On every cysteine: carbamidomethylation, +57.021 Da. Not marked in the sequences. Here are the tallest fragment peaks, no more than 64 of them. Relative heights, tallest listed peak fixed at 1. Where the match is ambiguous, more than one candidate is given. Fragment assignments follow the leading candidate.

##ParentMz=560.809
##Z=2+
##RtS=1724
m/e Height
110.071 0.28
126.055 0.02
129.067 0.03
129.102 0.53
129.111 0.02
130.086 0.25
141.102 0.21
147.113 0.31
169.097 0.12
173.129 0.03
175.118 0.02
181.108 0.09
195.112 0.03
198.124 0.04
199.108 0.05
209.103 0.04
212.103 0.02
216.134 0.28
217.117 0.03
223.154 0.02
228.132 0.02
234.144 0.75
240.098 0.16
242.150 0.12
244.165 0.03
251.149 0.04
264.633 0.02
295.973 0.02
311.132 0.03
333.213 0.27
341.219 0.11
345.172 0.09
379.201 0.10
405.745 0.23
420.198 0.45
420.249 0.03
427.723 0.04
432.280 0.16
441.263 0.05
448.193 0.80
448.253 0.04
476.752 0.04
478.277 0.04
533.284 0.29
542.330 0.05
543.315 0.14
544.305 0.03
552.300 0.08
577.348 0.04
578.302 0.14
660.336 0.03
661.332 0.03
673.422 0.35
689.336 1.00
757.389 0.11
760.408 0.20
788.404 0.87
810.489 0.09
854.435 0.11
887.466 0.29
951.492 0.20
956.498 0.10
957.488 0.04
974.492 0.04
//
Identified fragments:
147.113: y(1)
234.144: y(2)
333.213: y(3)
432.280: y(4)
673.422: y(6)
810.489: y(7)
405.745: y(7)^2
441.263: y(8)^2
240.098: b(2)
311.132: b(3)
448.193: b(4)
689.336: b(6)
345.172: b(6)^2
788.404: b(7)
887.466: b(8)
129.102: y(1)-18
130.086: y(1)-17
216.134: y(2)-18
217.117: y(2)-17
542.330: y(5)-18
543.315: y(5)-17
956.498: b(9)-18
212.103: a(2)
420.198: a(4)
760.408: a(7)
552.300: parent-17^2
181.108: internal AH-28
209.103: internal AH
223.154: internal HI-28
228.132: internal QV
242.150: internal IQ
251.149: internal HI
341.219: internal IQV
478.277: internal HIQV
110.071: immonium H
Candidate sequences:
  [Gln->pyro-Glu]-QQAHIQVVSK (high, 99%)
Elemental formula: C49H81N15O15; Bond coverage: 7 of 9; Protein match: DNA-directed RNA polymerase III subunit RPC1 (POLR3A, O14802); Taxon: Homo sapiens; Measured neutral mass: 1119.603 Da

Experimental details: Source organism: Homo sapiens. Cleavage enzyme: trypsin. Tandem mass spectra were obtained by HCD.